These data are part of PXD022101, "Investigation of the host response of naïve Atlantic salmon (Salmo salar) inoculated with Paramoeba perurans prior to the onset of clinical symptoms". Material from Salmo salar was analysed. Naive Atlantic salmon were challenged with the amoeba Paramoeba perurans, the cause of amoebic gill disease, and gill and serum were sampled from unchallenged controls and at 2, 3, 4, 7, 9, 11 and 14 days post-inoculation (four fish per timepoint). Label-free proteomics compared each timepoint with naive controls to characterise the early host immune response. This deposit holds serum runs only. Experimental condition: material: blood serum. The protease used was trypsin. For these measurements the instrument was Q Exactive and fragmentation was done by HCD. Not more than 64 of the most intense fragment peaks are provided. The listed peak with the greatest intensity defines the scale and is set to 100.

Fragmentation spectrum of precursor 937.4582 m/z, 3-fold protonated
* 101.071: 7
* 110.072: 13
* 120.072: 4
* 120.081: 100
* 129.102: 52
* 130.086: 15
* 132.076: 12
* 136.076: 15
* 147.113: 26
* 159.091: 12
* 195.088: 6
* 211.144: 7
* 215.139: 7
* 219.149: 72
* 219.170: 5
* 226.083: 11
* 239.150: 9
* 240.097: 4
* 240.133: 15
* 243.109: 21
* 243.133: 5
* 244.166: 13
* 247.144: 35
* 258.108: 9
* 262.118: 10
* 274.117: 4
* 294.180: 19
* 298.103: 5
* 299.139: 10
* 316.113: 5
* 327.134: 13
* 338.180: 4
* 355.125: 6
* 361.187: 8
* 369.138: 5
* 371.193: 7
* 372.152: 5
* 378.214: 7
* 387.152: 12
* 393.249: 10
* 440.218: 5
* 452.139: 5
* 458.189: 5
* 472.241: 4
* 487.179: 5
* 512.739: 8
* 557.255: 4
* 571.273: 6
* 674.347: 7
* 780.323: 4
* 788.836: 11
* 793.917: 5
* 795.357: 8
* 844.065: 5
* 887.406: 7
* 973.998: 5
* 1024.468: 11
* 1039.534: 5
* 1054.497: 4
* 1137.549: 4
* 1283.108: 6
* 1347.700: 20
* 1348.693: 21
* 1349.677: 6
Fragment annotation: 120.081 is imm(F), 219.149 is a2, 129.102 is y1-H2O, 247.144 is b2, 147.113 is y1, 243.109 is int NQ, 1348.693 is y11 isotope, 1347.700 is y11, 294.180 is y2, 136.076 is imm(Y), 130.086 is y1-NH3, 110.072 is imm(H), 1024.468 is y8, 262.118 is int FN, 393.249 is y3, 258.108 is int QE, 512.739 is y8++, 361.187 is b3, 101.071 is imm(Q), 674.347 is y11++, 215.139 is int TL, 371.193 is int LEQ, 211.144 is int PI, 887.406 is y7, 973.998 is y16++, 243.133 is int LE, 793.917 is y13-NH3++, 487.179 is int NQED, 372.152 is int NQE, 1039.534 is y17++, 472.241 is int TLEQ, 240.097 is int QE-H2O, 1137.549 is y9, 338.180 is int IHS
Candidates:
1) VFNQEDMTLEQKPIIHSEYDVFK 99%
Chemical formula: C127H192N30O40S
Calculated monoisotopic mass: 2809.3633 Da
Precursor mass error: -3.7 ppm
Share of listed intensity explained: 71%
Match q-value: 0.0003
From protein: C3/C5 convertase (LOC106569366, A0ABM3CUK0)
Neutral mass: 2809.353 Da